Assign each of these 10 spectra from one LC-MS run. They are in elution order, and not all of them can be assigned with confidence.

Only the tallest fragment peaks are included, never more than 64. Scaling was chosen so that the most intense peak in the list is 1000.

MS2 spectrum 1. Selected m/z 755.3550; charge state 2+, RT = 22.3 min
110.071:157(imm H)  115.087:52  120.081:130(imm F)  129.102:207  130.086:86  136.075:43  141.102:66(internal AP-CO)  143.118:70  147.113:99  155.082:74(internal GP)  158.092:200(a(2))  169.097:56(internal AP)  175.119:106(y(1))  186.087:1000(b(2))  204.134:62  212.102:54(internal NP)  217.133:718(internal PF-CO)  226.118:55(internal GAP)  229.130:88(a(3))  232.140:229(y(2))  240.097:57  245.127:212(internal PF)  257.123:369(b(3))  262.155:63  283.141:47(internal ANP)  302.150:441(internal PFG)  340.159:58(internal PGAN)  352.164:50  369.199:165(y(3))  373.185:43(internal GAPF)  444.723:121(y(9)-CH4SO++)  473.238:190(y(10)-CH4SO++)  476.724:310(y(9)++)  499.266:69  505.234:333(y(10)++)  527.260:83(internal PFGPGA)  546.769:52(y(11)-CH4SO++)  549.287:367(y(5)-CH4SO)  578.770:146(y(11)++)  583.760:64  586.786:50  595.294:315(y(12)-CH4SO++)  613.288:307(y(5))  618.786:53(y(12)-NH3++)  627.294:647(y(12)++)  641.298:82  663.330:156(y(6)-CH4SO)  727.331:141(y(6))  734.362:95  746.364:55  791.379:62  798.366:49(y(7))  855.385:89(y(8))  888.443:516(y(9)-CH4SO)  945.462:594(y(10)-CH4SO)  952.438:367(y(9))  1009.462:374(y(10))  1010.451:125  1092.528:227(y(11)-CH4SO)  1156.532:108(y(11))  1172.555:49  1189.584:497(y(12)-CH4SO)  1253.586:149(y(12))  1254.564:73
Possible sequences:
* (cam)-AGAPFGPGANPM(ox)HGR - moderate, 70%
* something else - very low, 30%
Measured neutral mass: 1508.695 Da

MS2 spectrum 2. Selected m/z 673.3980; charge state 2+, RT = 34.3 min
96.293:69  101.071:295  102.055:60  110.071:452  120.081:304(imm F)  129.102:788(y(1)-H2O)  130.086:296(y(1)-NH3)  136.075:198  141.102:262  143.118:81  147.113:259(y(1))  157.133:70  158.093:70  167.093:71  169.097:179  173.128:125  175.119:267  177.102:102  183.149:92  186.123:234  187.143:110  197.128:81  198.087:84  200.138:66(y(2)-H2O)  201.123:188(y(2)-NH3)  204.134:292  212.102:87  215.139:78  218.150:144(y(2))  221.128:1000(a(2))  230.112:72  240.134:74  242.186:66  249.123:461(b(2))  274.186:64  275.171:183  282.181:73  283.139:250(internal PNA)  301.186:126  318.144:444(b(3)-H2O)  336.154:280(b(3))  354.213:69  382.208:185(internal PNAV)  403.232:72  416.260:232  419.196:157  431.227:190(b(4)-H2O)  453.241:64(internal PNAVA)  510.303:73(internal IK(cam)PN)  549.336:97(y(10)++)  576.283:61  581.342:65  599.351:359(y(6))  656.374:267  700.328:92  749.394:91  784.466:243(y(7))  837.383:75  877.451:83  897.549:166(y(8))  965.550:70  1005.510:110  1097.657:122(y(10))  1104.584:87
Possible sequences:
* TFSIIK(cam)PNAVAK - moderate, 75%
* something else - very low, 25%
Measured neutral mass: 1344.781 Da

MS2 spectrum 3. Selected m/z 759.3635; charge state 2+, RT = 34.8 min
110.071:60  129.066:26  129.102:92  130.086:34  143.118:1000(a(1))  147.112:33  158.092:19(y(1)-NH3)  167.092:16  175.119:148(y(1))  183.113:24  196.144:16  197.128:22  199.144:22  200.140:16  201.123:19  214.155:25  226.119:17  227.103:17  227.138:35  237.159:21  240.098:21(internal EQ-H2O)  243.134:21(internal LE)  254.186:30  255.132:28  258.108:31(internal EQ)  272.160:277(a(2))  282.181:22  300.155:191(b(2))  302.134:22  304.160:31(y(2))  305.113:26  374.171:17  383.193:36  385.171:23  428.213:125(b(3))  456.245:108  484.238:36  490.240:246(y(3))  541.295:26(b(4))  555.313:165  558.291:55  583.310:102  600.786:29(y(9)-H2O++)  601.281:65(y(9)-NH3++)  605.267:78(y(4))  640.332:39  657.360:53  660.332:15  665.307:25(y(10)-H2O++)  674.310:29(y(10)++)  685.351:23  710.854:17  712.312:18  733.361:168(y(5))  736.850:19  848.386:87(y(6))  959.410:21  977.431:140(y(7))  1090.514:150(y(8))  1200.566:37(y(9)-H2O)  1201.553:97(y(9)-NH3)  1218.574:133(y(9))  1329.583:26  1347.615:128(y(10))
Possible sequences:
* (cam)-IEQLEDKDWER - high, 85%
* something else - very low, 15%
Molecular formula: C65H100N18O24
Theoretical neutral mass: 1516.7158 Da
Matched intensity: 70%
Bonds covered: 10 of 10
Source protein: Ribosomal protein L11 methyltransferase (prmA, P0A8T3)
Position in protein: 87-97
Measured neutral mass: 1516.712 Da

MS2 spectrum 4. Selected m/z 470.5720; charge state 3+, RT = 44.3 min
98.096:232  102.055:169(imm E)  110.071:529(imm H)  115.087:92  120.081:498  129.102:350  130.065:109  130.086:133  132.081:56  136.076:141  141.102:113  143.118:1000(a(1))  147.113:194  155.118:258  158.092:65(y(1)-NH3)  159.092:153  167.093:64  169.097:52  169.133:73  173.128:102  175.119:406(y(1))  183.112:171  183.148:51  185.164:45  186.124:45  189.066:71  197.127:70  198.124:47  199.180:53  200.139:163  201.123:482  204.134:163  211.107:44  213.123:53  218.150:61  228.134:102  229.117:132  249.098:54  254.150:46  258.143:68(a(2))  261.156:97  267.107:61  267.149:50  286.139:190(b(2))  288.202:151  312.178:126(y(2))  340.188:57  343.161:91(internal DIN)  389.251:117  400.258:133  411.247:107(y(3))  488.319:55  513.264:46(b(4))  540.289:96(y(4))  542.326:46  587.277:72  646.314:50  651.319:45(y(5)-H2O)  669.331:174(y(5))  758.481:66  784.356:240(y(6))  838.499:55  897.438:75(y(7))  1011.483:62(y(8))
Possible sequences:
* (cam)-LDINIDEEVHR - moderate, 65%
* something else - very low, 35%
Measured neutral mass: 1408.694 Da

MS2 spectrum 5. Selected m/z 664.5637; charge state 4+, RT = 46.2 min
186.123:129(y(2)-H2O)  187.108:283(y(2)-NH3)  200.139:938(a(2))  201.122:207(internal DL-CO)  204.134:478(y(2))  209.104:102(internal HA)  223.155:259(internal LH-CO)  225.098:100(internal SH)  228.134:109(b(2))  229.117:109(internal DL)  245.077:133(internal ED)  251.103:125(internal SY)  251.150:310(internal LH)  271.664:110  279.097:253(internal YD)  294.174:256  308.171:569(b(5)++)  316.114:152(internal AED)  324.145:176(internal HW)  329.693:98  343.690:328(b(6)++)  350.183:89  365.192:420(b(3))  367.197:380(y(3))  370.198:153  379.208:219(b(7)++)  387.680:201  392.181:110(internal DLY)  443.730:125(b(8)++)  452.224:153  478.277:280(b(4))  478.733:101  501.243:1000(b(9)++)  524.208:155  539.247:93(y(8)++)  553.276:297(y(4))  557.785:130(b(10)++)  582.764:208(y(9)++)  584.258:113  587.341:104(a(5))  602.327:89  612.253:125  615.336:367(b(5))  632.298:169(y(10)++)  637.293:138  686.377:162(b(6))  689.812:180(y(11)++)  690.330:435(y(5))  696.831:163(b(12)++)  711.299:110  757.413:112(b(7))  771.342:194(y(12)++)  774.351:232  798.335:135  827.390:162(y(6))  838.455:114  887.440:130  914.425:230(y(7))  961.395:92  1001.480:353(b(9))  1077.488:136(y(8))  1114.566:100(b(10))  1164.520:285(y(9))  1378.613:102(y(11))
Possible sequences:
* (cam)-GLHIHAAEDLYDVSYSHHWYGK - moderate, 75%
* something else - very low, 25%
Measured neutral mass: 2654.226 Da

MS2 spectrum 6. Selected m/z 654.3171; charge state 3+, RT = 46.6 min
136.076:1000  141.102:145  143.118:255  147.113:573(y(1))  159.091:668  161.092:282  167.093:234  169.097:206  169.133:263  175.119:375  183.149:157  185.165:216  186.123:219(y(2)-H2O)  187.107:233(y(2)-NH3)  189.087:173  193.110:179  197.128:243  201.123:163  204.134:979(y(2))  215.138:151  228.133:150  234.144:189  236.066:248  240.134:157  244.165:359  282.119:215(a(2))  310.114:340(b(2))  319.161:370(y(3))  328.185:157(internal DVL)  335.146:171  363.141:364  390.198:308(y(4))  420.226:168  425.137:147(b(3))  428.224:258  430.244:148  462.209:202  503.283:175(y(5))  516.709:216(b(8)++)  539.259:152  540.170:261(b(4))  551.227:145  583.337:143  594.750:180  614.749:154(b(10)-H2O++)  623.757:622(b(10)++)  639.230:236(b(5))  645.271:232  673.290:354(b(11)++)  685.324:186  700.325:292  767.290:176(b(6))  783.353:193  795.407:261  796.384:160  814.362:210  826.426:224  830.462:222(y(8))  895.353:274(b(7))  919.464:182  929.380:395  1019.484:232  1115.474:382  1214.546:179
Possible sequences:
* (cam)-DHDDVQQHVDVLLADGK - very low, 35%
* DH(cam)DDVQQHVDVLLADGK - very low, 35%
* something else - very low, 30%
Positional isomers that this scan does not fully resolve.
Measured neutral mass: 1959.929 Da

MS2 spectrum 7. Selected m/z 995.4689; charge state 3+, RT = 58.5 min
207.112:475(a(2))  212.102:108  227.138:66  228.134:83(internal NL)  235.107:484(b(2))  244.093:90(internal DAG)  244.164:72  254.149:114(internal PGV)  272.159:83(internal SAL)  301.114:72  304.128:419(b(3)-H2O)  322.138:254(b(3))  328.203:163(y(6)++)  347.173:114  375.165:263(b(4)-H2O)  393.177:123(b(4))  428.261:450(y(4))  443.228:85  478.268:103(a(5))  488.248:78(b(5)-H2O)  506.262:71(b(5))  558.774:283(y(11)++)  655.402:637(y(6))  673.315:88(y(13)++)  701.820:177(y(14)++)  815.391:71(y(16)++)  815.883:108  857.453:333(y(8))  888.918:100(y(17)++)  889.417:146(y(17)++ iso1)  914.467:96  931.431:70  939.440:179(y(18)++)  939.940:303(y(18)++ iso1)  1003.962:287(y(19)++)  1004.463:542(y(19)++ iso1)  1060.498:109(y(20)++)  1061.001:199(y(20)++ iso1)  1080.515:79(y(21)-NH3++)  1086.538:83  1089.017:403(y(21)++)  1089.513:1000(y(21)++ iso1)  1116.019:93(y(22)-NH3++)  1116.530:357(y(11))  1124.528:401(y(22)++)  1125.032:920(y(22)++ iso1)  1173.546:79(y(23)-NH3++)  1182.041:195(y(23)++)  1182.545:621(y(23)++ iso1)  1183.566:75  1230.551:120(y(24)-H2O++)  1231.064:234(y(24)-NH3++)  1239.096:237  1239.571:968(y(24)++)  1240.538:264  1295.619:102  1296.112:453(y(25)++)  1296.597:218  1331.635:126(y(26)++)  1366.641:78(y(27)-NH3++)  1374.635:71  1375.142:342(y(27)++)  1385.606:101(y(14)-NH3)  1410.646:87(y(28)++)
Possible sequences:
* YASALN(deam)DAGIETFNLGNDSGDSDARPGVR at M+1 - moderate, 65%
* YASALNDAGIETFNLGNDSGDSDARPGVR at M+2 - very low, 15%
* YASALNDAGIETFN(deam)LGNDSGDSDARPGVR at M+1 - very low, 5%
Deamidation and a 13C precursor both add about 1 Da.
Measured neutral mass: 2983.385 Da (M+1 peak)

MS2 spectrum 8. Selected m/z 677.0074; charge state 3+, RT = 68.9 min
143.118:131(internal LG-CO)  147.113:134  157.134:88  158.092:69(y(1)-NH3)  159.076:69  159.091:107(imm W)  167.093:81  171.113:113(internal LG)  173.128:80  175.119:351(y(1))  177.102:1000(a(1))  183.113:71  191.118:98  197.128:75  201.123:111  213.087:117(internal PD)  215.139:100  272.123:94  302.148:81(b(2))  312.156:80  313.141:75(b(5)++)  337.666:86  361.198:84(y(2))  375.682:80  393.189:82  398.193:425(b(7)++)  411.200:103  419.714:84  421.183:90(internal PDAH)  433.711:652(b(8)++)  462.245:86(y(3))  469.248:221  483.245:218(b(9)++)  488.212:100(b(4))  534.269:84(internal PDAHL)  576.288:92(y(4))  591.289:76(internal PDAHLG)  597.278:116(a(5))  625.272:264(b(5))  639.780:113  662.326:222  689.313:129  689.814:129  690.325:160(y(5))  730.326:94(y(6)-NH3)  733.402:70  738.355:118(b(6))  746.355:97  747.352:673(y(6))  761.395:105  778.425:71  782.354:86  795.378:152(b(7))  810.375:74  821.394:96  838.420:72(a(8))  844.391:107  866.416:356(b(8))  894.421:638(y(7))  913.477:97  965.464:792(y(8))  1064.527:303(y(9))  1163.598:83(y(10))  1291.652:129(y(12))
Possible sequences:
* (cam)-FPDAHLGAVVAFGNNTWR - moderate, 70%
* something else - very low, 30%
Measured neutral mass: 2028.000 Da

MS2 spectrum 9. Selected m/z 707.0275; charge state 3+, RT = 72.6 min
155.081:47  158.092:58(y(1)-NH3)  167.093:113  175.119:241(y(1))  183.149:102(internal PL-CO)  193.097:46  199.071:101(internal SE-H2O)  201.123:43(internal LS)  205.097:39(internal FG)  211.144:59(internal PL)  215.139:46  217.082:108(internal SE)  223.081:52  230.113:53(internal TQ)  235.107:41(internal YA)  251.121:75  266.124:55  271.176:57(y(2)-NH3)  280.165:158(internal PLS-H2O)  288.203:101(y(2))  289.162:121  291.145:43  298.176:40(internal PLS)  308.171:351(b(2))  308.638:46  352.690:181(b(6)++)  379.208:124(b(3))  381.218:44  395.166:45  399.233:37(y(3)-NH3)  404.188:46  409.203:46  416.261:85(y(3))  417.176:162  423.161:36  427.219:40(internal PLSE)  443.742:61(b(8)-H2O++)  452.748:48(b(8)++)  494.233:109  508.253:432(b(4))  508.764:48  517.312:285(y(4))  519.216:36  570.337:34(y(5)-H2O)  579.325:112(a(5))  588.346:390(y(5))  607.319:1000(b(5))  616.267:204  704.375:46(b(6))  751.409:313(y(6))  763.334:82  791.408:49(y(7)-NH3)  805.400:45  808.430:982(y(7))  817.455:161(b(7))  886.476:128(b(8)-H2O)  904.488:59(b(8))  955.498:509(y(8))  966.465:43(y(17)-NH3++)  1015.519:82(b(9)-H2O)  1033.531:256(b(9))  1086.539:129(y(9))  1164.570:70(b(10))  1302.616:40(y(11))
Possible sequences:
* (cam)-IHAEVPLSEMFGYATQLR - low, 55%
* IH(cam)AEVPLSEMFGYATQLR - very low, 20%
* something else - very low, 25%
Positional isomers that this scan does not fully resolve.
Measured neutral mass: 2118.061 Da

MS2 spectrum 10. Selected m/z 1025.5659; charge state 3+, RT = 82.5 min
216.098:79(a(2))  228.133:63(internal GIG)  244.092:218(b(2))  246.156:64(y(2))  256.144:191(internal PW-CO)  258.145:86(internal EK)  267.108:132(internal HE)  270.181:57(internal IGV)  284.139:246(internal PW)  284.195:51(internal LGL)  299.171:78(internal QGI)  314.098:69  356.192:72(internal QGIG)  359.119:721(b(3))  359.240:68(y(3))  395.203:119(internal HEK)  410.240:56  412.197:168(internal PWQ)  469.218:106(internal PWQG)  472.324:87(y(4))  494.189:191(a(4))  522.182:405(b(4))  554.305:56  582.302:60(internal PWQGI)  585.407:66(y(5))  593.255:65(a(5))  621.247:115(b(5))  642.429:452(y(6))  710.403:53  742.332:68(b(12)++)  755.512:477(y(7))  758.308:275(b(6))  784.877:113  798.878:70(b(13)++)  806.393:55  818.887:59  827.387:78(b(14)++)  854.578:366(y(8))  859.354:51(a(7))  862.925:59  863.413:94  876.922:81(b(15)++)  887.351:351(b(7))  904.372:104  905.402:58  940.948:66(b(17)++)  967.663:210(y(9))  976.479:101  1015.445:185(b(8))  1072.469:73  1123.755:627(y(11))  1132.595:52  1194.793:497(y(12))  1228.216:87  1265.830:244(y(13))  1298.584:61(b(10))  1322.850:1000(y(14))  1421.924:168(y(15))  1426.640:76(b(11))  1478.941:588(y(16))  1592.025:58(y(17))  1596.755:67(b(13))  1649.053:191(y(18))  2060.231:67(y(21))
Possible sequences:
* (cam)-ADDYVHEKPWQGIGVGAAVGLVLGLLLAR - moderate, 75%
* something else - very low, 25%
Measured neutral mass: 3073.676 Da

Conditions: The sample was prepared from Escherichia coli. Digestion enzyme: trypsin. The fragmentation method was HCD, and the measurements were made on Q Exactive.